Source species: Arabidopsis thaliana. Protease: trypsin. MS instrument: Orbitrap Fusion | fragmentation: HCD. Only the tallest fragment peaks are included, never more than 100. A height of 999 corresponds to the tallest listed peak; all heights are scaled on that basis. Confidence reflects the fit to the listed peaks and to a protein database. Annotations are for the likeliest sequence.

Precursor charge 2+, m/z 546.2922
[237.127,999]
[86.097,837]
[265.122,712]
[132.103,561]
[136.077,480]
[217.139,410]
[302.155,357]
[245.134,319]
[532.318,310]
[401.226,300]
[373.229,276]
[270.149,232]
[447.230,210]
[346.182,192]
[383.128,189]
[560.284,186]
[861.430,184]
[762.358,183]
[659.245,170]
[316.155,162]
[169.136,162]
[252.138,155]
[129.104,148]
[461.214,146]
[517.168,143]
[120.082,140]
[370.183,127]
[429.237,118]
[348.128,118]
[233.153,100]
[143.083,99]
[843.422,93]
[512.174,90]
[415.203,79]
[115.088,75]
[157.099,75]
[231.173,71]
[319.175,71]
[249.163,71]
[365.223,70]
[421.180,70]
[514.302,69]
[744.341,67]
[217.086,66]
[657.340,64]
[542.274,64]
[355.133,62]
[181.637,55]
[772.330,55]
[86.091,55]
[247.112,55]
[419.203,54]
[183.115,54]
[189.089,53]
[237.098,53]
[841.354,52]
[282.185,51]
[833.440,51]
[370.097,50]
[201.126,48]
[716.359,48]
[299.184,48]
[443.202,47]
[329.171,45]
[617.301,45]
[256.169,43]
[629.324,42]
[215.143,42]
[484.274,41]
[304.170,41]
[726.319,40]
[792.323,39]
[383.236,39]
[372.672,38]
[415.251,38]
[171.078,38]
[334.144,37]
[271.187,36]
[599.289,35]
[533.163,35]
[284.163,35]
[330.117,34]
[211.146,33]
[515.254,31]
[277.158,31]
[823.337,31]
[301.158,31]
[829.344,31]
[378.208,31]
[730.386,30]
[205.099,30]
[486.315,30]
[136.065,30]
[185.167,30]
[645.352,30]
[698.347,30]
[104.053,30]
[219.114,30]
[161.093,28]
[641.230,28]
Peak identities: 132.103 [y1] | 231.173 [y2] | 532.318 [y5] | 245.134 [b2] | 346.182 [b3] | 461.214 [b4] | 560.284 [b5] | 657.340 [b6] | 861.430 [b8] | 443.202 [b4-H2O] | 542.274 [b5-H2O] | 843.422 [b8-H2O] | 217.139 [a2] | 302.155 [int(PFG)] | 304.170 [int(FGV)] | 316.155 [int(TDV)] | 330.117 [int(MTD-H2O)] | 348.128 [int(MTD)] | 401.226 [int(VPFG)] | 86.097 [immonium L/I] | 104.053 [immonium M] | 120.082 [immonium F]
Call: LMTDVPFGVL - confident
Formula: C51H82N10O14S
Precursor error: -3.1 ppm
Peptide ends: one end was not made by the enzyme
Residues whose order the peaks leave open: L1-M2, F7-G8